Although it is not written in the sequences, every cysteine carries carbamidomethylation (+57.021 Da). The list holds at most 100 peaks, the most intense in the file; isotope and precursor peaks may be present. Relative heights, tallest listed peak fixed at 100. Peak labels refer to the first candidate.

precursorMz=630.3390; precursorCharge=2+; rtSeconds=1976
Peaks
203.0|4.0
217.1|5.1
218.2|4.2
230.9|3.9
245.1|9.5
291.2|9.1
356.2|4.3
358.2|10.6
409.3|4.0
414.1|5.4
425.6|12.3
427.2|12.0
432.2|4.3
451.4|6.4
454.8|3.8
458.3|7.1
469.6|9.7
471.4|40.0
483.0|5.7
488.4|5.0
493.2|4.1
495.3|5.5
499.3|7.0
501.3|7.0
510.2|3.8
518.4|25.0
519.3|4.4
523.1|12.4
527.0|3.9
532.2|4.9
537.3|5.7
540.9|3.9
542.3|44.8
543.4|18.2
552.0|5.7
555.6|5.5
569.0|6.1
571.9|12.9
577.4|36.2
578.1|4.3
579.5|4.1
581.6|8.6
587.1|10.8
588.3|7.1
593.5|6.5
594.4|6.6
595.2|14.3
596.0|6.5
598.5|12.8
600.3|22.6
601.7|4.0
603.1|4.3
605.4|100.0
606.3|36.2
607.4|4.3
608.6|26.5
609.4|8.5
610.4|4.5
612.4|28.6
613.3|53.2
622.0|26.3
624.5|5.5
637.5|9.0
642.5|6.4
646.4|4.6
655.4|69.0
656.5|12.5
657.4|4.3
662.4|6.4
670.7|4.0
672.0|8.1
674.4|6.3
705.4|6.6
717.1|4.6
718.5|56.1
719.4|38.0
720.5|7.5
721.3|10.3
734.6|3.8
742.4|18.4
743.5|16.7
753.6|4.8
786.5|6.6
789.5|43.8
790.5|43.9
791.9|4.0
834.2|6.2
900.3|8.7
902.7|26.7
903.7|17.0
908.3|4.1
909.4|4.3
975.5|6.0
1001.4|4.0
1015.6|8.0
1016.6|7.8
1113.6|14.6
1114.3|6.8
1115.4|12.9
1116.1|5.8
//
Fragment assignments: y4 518.4, y5 +S 605.4, y6 +I 718.5, y7 +A 789.5, y8 +L 902.7, y9 +L 1015.6, b2 +DE 245.1, b3 +L 358.2, b4 +L 471.4, b5 +A 542.3, b6 +I 655.4, b7 +S 742.4, b10 +EEL 1113.6, b6-H2O 637.5, a2 217.1, y4 iso1 519.3, b5 iso1 543.4, y5 iso1 606.3, b6 iso1 656.5, y8 iso1 903.7
Peptide: DELLAISEELK
Match probability: 99%
Modifications: none | Error: -1.7 ppm | Explained intensity: 43% | Backbone bonds with an ion: 7 of 10 | Protein match: Diol dehydratase small subunit (pduE, A0AAC9QT38) | Species: Eubacterium limosum | Residues the ladder does not order: D1-E2, E8-L10

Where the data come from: Sample from Eubacterium limosum. Peptides were generated by digestion with trypsin. Spectra were acquired on Orbitrap Fusion. Fragment m/z values are accurate only to about 0.5.